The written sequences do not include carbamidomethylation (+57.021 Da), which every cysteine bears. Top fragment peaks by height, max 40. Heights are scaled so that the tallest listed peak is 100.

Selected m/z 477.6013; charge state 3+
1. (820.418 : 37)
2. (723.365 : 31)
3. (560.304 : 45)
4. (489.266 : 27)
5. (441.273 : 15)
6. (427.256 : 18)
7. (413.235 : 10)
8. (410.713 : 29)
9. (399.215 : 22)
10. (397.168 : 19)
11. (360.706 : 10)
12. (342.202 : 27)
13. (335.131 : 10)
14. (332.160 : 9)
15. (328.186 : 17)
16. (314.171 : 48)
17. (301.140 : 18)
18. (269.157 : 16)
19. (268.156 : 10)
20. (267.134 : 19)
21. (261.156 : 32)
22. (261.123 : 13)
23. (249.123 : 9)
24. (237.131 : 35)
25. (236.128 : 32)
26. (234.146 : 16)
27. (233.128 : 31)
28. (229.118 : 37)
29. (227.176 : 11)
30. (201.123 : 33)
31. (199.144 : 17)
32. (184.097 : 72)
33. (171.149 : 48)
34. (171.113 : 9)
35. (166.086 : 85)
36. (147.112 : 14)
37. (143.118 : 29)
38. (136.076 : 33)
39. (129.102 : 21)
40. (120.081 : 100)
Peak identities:
- y1, 147.112
- y3, 261.156
- y4, 489.266
- y5, 560.304
- y6, 723.365
- y7, 820.418
- y7++, 410.713
- b2, 199.144
- b3, 314.171
- b4, 427.256
- y1-H2O, 129.102
- a2, 171.149
- VDL internal, 328.186
- APY internal, 332.160
- DLL internal, 342.202
- VDLL internal, 441.273
- imm(Y), 136.076
Possible peptides: {"VVDLLAPYAK(succ)GGK": "99%"}
Modifications: succinylation on K10
Theoretical neutral mass: 1429.7817 Da
Error: +0.3 ppm
Matched intensity: 42%
Cleavages seen: 9 of 12
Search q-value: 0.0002
Precursor neutral mass: 1429.782 Da

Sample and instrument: The biological material was derived from Mus musculus. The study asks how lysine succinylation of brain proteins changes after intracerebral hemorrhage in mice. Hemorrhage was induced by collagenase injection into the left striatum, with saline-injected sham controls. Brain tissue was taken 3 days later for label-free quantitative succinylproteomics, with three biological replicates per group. Brain tissue lysed in urea buffer with nicotinamide and trichostatin A, trypsin-digested, succinyllysine peptides enriched with antibody beads, C18 ZipTip desalting; EASY-nLC 1200 reverse-phase gradient, Q Exactive HF(-X) data-dependent HCD, label-free quantification. Enzymatic digestion was performed using trypsin. Fragmentation: HCD; instrument: Q Exactive HF.